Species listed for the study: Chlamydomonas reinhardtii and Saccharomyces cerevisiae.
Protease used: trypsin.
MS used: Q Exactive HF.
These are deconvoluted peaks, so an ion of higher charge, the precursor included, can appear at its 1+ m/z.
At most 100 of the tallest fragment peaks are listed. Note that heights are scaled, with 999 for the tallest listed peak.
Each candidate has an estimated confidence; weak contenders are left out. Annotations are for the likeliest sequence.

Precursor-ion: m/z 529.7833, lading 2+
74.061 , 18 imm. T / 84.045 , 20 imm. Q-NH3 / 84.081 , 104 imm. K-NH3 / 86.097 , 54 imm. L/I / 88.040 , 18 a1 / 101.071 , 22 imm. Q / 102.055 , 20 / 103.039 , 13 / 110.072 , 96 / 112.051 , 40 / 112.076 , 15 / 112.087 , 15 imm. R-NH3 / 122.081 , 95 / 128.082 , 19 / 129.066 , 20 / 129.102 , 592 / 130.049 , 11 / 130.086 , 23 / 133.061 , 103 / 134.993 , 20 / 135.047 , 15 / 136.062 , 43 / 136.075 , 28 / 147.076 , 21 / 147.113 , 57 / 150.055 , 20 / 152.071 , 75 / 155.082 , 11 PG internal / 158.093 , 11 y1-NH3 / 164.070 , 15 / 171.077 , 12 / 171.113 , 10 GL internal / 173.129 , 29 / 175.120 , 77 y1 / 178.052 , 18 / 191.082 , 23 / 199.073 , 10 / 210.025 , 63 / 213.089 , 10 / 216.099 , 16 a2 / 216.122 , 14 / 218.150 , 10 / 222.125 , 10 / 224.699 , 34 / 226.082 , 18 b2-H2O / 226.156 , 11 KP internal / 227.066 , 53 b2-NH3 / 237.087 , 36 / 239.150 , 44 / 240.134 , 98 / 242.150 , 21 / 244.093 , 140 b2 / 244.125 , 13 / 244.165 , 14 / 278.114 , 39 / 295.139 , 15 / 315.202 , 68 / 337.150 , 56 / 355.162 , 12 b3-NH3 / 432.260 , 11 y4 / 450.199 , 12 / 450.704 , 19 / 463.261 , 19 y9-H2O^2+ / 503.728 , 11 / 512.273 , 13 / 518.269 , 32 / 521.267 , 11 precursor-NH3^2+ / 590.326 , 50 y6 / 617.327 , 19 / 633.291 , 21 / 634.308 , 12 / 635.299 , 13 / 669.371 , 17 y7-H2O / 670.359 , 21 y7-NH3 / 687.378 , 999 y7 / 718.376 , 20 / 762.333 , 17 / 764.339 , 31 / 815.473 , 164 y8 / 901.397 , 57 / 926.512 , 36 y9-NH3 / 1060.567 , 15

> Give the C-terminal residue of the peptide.
It is arginine (R).

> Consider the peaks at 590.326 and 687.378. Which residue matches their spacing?
The peaks are 97.052 apart, matching proline (P) with residue mass 97.053.

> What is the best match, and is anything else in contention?
DQKPGTSGLR, 0.99

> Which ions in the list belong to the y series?
y1, y4, y6, y7 and y8.

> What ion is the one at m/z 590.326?
The ion y6 gives the peak at m/z 590.326; it corresponds to the last 6 residues (GTSGLR), charge 1+.

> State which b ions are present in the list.
b2.